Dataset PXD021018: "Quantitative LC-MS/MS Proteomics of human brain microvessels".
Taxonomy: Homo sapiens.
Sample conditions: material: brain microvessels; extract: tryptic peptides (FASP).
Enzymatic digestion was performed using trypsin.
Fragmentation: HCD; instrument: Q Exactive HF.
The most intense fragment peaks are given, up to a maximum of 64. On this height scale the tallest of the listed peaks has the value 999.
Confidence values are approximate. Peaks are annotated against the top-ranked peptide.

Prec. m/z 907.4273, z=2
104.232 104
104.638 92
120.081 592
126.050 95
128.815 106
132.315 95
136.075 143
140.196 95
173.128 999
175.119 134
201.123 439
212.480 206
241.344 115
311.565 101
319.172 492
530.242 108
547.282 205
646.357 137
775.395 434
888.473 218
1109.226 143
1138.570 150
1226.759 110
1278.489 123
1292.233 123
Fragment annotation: immonium Y at 136.08; a2 at 173.13; y1 at 175.12; b2 at 201.12; y3 at 319.17; y5 at 547.28; y6 at 646.36; y7 at 775.40; y8 at 888.47; y10 at 1138.57
Candidate peptides:
1. SLGDSTDSYIEVLDGSR (0.99)
Backbone bonds with an ion: 8 of 16
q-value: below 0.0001
Source protein: Transcription elongation factor SPT6 (SUPT6H, Q7KZ85)
Protein positions: 1041-1057
Species: Homo sapiens
Precursor neutral mass: 1812.840 Da